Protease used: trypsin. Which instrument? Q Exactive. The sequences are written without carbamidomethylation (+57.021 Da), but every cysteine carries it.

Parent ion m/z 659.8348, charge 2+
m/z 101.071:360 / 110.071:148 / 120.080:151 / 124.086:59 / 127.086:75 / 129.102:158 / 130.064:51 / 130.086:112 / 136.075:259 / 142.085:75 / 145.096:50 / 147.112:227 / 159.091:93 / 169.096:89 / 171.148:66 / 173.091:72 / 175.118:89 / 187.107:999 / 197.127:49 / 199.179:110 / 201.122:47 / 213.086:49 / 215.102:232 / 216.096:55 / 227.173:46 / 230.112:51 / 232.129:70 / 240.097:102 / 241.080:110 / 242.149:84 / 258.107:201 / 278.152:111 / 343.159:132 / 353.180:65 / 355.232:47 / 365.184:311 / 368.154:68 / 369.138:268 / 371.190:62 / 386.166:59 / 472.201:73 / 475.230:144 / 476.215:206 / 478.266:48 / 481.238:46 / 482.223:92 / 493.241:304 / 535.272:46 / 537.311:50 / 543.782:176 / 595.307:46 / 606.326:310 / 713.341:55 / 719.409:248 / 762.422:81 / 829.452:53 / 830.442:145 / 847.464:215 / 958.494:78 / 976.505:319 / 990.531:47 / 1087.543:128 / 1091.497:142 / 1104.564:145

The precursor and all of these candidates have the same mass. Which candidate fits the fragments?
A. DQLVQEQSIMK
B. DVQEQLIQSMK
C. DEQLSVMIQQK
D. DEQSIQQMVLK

DVQEQLIQSMK (B).

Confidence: 99%
Peak identities: [(187.11, "a2"), (101.07, "imm(Q)"), (976.51, "y8"), (365.18, "y3"), (606.33, "y5"), (493.24, "y4"), (719.41, "y6"), (215.10, "b2"), (147.11, "y1"), (847.46, "y7"), (476.22, "y4-NH3"), (258.11, "int. QE"), (543.78, "y9-H2O++"), (129.10, "y1-H2O"), (830.44, "y7-NH3"), (1104.56, "y9"), (475.23, "y4-H2O"), (343.16, "b3"), (1087.54, "y9-NH3"), (130.09, "y1-NH3"), (278.15, "y2"), (199.18, "int. LI-CO"), (240.10, "int. QE-H2O"), (242.15, "int. QL"), (958.49, "y8-H2O"), (472.20, "b4"), (368.15, "int. QEQ-H2O"), (353.18, "int. EQL-H2O"), (371.19, "int. EQL"), (386.17, "int. QEQ"), (216.10, "int. QS"), (713.34, "b6"), (829.45, "y7-H2O"), (230.11, "int. QE-CO"), (355.23, "int. QLI"), (227.17, "int. LI")]